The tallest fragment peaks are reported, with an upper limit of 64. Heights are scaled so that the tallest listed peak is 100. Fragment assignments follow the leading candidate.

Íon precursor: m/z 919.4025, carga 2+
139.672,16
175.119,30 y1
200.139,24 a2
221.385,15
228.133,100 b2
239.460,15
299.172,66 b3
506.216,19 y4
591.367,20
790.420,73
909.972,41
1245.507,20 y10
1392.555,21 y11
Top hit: NLAFFSTYC[+57.0215]VEGNC[+57.0215]R, probability 0.90
Mods: carbamidomethylation on C9 and carbamidomethylation on C14
Calculated mass: 1836.7923 Da
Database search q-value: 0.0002
Source protein: Sodium/potassium-transporting ATPase subunit alpha (TRIADDRAFT_63163, B3RIH3)
Residues: 210-224
Order not fixed by the main ion series: N1-L2, S6-E11, G12-C14

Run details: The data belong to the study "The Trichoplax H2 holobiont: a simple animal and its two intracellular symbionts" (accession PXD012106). Source species: Trichoplax sp. H2. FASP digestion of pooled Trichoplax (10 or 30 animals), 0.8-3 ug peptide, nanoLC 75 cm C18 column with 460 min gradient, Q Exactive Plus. Recorded for this sample: material: whole animals. Digestion: trypsin. Fragmentation = HCD.